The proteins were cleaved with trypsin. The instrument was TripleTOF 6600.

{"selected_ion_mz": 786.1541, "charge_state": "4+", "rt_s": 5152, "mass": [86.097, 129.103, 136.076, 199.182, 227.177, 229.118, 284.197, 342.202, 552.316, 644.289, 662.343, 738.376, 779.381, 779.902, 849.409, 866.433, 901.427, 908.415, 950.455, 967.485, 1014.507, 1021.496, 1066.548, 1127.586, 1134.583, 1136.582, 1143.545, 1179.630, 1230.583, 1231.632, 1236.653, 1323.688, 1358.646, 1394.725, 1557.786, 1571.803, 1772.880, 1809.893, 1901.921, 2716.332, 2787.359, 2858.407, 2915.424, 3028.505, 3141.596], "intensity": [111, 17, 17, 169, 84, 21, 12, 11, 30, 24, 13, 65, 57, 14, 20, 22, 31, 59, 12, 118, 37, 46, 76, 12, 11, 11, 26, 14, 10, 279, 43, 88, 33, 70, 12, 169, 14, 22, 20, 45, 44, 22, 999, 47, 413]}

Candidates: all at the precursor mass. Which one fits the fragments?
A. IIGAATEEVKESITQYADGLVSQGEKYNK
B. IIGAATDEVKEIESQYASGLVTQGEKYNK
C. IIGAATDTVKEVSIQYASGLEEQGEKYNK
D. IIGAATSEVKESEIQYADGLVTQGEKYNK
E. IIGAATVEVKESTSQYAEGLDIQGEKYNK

(B)
Matched b and y fragment ions: 11 for A, 22 for B, 11 for C, 15 for D and 11 for E.

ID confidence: 0.99
What each peak is: 86.097 L/I immonium; 129.103 y1-H2O; 136.076 Y immonium; 199.182 a2; 227.177 b2; 229.118 EV internal; 284.197 b3; 552.316 y4; 662.343 y12++; 738.376 y6; 849.409 y7-NH3; 866.433 y7; 950.455 y8-NH3; 967.485 y8; 1066.548 y9; 1127.586 b11; 1136.582 y20++; 1179.630 y10; 1236.653 y11; 1323.688 y12; 1394.725 y13; 1557.786 y14; 1772.880 y16; 1901.921 y17; 2716.332 y24; 2787.359 y25; 2858.407 y26; 2915.424 y27; 3028.505 y28; 3141.596 p